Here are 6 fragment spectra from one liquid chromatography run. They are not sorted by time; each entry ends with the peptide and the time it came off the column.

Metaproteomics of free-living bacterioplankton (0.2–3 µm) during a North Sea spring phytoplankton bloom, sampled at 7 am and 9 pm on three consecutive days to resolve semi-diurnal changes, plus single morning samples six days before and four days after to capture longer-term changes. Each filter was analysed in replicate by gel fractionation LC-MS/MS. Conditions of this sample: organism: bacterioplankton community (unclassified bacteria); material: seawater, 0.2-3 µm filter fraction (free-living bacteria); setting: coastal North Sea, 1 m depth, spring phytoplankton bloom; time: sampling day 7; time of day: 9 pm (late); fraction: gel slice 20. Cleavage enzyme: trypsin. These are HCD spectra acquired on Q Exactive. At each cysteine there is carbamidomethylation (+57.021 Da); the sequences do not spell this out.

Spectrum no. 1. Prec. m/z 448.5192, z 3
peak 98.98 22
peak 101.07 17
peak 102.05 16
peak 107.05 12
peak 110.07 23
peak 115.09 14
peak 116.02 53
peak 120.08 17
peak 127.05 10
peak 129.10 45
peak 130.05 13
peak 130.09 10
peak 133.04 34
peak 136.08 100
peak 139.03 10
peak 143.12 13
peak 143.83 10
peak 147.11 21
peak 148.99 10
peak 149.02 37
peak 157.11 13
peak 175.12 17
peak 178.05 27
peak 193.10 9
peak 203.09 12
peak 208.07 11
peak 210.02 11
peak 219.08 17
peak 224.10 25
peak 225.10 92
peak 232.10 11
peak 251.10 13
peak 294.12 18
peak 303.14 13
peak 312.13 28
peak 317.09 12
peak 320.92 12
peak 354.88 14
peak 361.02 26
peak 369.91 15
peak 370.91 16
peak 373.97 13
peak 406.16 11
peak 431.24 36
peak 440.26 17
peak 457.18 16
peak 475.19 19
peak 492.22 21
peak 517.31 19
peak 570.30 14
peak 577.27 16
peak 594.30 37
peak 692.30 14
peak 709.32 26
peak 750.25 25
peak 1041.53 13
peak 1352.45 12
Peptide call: SHSYCDYRQQ 0.99
Explained peaks: 101.07 is imm. Q, 110.07 is imm. H, 130.05 is y1-NH3, 133.04 is imm. C(cam), 136.08 is imm. Y, 225.10 is b2, 294.12 is b3-H2O, 312.13 is b3, 431.24 is y3, 457.18 is b4-H2O, 475.19 is b4, 577.27 is y4-NH3, 594.30 is y4, 692.30 is y5-NH3, 709.32 is y5, 750.25 is b6
Retention time: 29.5 min

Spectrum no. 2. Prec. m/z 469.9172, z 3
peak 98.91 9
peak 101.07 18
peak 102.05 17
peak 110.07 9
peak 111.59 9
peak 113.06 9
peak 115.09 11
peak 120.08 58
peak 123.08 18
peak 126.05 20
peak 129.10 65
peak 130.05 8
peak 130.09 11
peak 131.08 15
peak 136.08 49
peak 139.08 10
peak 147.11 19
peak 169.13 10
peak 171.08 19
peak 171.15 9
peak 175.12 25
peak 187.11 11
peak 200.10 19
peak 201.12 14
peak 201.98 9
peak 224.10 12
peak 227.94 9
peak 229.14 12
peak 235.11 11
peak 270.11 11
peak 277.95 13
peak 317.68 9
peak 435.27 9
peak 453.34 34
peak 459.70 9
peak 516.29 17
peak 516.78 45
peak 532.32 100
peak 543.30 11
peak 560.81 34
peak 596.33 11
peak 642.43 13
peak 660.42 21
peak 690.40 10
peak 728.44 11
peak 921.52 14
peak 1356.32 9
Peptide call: ESAAQNFKPLFR 0.99
Explained peaks: 101.07 is imm. Q, 102.05 is a1, 120.08 is imm. F, 175.12 is y1, 270.11 is b3-H2O, 435.27 is y3, 516.78 is y8-NH3++, 532.32 is y4, 560.81 is y9++, 596.33 is y10++, 660.42 is y5, 921.52 is y7
Retention time: 68.7 min

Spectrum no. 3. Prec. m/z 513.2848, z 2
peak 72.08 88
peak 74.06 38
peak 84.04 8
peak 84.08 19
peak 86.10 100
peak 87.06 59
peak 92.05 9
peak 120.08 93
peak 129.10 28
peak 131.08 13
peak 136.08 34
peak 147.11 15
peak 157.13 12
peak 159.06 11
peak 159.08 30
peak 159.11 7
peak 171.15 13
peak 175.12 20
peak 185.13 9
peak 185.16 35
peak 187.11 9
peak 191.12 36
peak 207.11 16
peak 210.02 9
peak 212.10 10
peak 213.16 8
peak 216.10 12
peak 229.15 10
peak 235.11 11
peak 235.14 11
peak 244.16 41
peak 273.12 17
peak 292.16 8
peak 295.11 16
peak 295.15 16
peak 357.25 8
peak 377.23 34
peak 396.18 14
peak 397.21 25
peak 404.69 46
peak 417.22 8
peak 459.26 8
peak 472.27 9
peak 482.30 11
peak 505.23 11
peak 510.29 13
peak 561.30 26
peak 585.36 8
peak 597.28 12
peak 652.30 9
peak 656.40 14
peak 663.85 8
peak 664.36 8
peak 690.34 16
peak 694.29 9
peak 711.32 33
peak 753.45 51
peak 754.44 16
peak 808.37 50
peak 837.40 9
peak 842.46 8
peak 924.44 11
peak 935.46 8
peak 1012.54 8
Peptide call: TGNPALDLPK 0.99
Explained peaks: 74.06 is a1, 84.08 is imm. K-NH3, 86.10 is imm. L/I, 87.06 is imm. N, 129.10 is y1-H2O, 131.08 is a2, 147.11 is y1, 159.08 is b2, 244.16 is y2, 273.12 is b3, 357.25 is y3, 377.23 is y7++, 397.21 is int. PALD, 472.27 is y4, 510.29 is int. PALDL, 585.36 is y5, 656.40 is y6, 753.45 is y7
Retention time: 55.7 min

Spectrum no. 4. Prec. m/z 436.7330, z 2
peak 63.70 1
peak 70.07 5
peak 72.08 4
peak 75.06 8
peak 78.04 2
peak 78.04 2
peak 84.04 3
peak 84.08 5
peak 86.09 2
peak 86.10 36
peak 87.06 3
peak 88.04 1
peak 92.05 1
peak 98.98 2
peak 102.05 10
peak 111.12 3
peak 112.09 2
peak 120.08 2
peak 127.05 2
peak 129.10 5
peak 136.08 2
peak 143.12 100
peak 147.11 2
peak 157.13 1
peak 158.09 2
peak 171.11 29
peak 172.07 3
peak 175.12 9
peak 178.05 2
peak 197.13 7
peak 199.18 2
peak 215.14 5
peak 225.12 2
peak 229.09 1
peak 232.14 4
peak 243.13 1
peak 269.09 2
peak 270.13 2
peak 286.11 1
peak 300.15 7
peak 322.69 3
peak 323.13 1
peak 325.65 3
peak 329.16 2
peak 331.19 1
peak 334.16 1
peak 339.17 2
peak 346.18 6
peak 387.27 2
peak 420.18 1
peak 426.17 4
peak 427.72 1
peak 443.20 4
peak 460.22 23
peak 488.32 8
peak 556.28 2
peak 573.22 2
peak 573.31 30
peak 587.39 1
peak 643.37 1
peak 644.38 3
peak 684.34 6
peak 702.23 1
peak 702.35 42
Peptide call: GIELNNGR 0.99
Explained peaks: 84.04 is imm. E-H2O, 86.10 is imm. L/I, 87.06 is imm. N, 102.05 is imm. E, 112.09 is imm. R-NH3, 143.12 is a2, 158.09 is y1-NH3, 171.11 is b2, 172.07 is int. NG, 175.12 is y1, 215.14 is int. IE-CO, 225.12 is int. IE-H2O, 229.09 is int. NN, 232.14 is y2, 243.13 is int. IE, 286.11 is int. NNG, 300.15 is b3, 329.16 is y3-NH3, 346.18 is y3, 427.72 is p-H2O++, 443.20 is y4-NH3, 460.22 is y4, 556.28 is y5-NH3, 573.31 is y5, 684.34 is y6-H2O, 702.35 is y6
Retention time: 32.9 min

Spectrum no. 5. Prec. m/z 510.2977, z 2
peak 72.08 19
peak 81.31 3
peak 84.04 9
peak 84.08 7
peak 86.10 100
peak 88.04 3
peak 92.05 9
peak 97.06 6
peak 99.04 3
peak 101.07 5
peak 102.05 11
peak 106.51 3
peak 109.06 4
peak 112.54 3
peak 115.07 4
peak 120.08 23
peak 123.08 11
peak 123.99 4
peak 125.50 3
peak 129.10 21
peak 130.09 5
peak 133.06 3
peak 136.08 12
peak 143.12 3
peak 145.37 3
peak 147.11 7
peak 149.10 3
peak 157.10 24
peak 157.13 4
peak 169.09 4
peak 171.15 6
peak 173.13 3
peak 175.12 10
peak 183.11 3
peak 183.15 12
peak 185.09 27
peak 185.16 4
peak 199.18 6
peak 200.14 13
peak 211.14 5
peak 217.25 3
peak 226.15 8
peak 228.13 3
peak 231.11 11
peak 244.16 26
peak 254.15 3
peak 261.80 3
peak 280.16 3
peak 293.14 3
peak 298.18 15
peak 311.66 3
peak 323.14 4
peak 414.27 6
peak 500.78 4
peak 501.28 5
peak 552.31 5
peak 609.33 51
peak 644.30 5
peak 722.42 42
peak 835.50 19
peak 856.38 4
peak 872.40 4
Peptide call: SPIIGTLYR 0.99
Explained peaks: 86.10 is imm. L/I, 136.08 is imm. Y, 157.10 is a2, 175.12 is y1, 183.15 is int. PI-CO, 185.09 is b2, 211.14 is int. PI, 280.16 is b3-H2O, 298.18 is b3, 552.31 is y4, 609.33 is y5, 722.42 is y6, 835.50 is y7
Retention time: 69.9 min

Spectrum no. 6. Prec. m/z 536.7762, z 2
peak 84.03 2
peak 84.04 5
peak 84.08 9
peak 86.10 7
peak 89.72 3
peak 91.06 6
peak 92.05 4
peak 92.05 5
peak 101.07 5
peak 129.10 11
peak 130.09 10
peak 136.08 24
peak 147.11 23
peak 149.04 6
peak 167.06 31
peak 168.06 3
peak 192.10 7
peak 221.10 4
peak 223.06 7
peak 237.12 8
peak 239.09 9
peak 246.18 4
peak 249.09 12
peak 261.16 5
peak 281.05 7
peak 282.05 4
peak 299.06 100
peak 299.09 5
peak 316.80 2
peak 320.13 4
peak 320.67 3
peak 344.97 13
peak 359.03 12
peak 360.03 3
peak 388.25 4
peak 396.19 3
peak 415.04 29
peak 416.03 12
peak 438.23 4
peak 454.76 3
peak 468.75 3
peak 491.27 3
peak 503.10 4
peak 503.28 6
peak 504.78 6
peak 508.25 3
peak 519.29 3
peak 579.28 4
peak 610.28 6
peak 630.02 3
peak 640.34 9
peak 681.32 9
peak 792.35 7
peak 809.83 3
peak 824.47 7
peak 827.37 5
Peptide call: M[Oxidation]TALHDAAVK 0.99
Explained peaks: 84.08 is imm. K-NH3, 86.10 is imm. L/I, 129.10 is y1-H2O, 130.09 is y1-NH3, 147.11 is y1, 221.10 is a2, 246.18 is y2, 249.09 is b2, 320.13 is b3, 320.67 is y6++, 388.25 is y4, 503.28 is y5, 504.78 is p-CH4SO++, 640.34 is y6, 824.47 is y8, 827.37 is b8
Retention time: 23.3 min